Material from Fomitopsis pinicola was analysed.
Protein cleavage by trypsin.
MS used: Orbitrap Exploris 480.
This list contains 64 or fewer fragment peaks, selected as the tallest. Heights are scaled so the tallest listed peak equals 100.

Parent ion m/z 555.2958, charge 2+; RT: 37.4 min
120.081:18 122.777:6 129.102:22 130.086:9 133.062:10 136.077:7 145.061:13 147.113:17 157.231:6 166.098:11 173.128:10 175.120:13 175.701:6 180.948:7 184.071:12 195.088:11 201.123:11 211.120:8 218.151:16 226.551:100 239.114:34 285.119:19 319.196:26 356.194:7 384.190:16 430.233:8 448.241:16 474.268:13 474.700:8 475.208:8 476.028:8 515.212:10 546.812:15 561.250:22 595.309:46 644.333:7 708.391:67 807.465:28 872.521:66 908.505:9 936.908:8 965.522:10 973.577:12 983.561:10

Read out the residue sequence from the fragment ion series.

Precursor m/z 555.2958, charge 2+, neutral mass 1108.577 Da.

From a start of water plus a proton (19.018), the y ions read from the C-terminal end:
y1 147.113: +128.095 = K
y2 218.151: +71.038 = A
y3 319.196: +101.045 = T
y4 448.241: +129.045 = E
y5 595.309: +147.068 = F
y6 708.391: +113.082 = L/I
y7 807.465: +99.074 = V
y8 908.505: +101.040 = T
y9 965.522: +57.017 = G
The whole peptide (MH+) lies 144.06 above the last y ion, matching a gap that could be G + S

Together the steps give [144.06 Da]GTVLFETAK, with each open stretch written as its mass. Each L may be isoleucine.

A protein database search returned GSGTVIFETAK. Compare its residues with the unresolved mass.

144.06 = GS (calculated 144.053)
The whole peptide comes to 1108.576 Da, against 1108.577 measured.

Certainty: confident, 99%
Fragment matches:
708.391,y6
595.309,y5
807.465,y7
319.196,y3
129.102,y1-H2O
285.119,b4-H2O
120.081,imm. F
147.113,y1
384.190,b5-H2O
448.241,y4
218.151,y2
474.268,y9-H2O²⁺
145.061,b2
184.071,b3-H2O
201.123,y2-NH3
965.522,y9
908.505,y8
130.086,y1-NH3
430.233,y4-H2O
644.333,b7-H2O